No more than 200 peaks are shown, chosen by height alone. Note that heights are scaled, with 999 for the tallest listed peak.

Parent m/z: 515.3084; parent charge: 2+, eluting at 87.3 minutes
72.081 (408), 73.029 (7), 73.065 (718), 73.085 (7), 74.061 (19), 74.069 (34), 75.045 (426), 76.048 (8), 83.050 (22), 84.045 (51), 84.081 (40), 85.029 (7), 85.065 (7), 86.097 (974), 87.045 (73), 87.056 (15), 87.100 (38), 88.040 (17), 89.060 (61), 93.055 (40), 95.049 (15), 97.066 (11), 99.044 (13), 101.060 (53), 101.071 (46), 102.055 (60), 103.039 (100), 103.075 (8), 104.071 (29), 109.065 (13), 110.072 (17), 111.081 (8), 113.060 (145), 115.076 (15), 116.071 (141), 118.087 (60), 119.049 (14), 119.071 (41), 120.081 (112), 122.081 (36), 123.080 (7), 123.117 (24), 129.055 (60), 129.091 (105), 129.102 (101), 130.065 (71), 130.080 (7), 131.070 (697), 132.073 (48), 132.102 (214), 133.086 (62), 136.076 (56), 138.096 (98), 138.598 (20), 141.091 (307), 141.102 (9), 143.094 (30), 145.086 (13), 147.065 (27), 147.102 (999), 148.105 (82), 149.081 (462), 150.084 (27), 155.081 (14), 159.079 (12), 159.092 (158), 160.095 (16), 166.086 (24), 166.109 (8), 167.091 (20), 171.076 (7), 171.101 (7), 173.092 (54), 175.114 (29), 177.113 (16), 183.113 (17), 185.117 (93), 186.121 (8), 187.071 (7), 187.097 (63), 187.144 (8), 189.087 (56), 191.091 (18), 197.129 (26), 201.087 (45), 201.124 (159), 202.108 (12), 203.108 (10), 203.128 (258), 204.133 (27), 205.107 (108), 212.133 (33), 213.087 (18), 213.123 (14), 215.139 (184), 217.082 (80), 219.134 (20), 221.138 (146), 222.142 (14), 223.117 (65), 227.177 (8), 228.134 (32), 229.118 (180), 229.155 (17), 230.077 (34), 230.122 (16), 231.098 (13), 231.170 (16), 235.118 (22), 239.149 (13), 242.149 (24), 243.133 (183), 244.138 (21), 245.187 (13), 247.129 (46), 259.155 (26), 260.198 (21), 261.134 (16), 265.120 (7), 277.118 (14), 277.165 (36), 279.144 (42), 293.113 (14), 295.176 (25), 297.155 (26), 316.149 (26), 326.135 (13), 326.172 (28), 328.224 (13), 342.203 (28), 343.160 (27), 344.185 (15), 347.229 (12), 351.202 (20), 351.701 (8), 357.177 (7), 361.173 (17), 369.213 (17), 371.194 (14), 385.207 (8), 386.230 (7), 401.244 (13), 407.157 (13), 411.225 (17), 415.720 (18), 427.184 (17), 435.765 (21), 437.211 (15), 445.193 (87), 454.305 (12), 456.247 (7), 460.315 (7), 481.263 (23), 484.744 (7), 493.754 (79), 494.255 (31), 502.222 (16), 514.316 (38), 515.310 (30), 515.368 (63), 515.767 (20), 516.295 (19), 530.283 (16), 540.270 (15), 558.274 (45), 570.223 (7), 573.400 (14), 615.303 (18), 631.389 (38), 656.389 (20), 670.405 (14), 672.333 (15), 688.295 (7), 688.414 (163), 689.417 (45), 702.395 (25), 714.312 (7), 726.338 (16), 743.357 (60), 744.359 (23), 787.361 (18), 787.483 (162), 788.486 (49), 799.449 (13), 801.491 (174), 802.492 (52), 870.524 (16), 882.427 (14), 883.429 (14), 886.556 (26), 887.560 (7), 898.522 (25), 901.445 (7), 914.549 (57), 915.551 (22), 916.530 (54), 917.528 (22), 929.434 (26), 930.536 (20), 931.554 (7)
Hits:
#1 IEVGRFPVL | 0.99
Modified residues: none; Molecular formula: C49H80N12O12; Precursor mass error: +0.4 ppm; Residues the ladder does not order: R5-F6
Interpreted peaks:
mz,ion
72.081,imm(V)
73.085,imm(V) isotope
84.045,imm(E-H2O)
86.097,imm(L/I)
87.100,imm(L/I) isotope
102.055,imm(E)
120.081,imm(F)
132.102,y(1)+
215.139,a(2)+
231.170,y(2)+
243.133,b(2)+
244.138,b(2)+ isotope
328.224,y(3)+
342.203,b(3)+
515.310,p++
631.389,y(5)+
688.414,y(6)+
689.417,y(6)+ isotope
702.395,b(6)+
787.483,y(7)+
788.486,y(7)+ isotope
799.449,b(7)+
870.524,a(8)+
898.522,b(8)+
916.530,y(8)+
917.528,y(8)+ isotope

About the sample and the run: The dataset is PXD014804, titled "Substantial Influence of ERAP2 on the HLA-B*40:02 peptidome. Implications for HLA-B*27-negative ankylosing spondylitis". Sampled organism(s): Homo sapiens. Sample details: strain: HMy2.C1R transfected with HLA-B*40:02; material: B lymphoblastoid cells; extract: HLA class I-bound peptides (W6/32 immunoaffinity, acid elution). The samples were not digested with a protease. The instrument was Q Exactive, and the fragmentation method was HCD.